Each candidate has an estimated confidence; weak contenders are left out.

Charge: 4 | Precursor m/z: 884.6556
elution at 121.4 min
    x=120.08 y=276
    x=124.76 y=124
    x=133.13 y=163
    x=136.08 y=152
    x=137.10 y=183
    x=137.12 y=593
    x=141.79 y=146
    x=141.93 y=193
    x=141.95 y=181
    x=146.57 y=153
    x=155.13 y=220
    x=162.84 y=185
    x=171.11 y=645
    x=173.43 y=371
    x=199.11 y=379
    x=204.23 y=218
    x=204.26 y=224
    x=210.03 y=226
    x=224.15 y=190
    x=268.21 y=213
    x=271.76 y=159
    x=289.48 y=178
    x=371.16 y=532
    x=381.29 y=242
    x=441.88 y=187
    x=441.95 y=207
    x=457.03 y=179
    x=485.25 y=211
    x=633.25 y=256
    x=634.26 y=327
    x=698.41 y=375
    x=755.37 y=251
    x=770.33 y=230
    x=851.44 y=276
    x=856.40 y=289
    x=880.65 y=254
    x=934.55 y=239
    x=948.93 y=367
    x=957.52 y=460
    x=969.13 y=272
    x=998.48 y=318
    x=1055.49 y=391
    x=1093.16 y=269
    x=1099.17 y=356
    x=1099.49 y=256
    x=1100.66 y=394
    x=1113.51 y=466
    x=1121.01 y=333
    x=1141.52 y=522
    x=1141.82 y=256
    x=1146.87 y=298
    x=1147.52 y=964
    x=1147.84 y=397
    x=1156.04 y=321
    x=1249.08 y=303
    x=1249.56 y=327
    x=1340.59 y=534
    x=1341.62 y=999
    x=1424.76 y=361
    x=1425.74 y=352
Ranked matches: {"PTGDFDSK[Label:13C(6)15N(2)]PSWADQVEEEGEDDK[Label:13C(6)15N(2)]C[Carbamidomethyl]VTSELLK[Label:13C(6)15N(2)]": "90%"}
Chemical formula: C131[13C]18H227N31[15N]6O59S
Theoretical neutral mass: 3534.6047 Da
Bonds covered: 13 of 30
Taxon: Homo sapiens
Observed mass: 3534.593 Da
Order not fixed by the main ion series: G3-D4, F5-D6, S7-K8, P9-Q14, G19-K23, C24-V25, T26-E28
Identified fragments:
171.11: a2
137.12: y1-H2O
1340.59: y23++
371.16: b4
957.52: y8
199.11: b2
698.41: y6
948.93: y16++
998.48: y17++
1146.87: y30+++
856.40: b8
120.08: imm. F
633.25: b6
755.37: y13++
381.29: y3
155.13: y1
268.21: y2

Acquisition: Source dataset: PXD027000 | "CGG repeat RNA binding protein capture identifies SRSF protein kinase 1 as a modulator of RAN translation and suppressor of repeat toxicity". Sample organism: Homo sapiens. The study captures proteins bound to CGG repeat RNA inside cells to find regulators of repeat-associated non-AUG (RAN) translation in FXTAS. HEK293T cells were SILAC-labelled, with light cells expressing a PP7-tagged AUG-nLuc control RNA, medium cells a CGG100 repeat RNA and heavy cells a GGGGCC70 repeat RNA. Tagged RNAs were pulled down via FLAG-tagged PP7 coat protein under basal conditions or after thapsigargin-induced stress, in two independent experiments. The sample: strain: HEK293T; material: cells; extract: FLAG pull-down of PP7-tagged RNA. Peptides were generated by digestion with trypsin. Fragmentation by HCD; spectra measured on Orbitrap Fusion.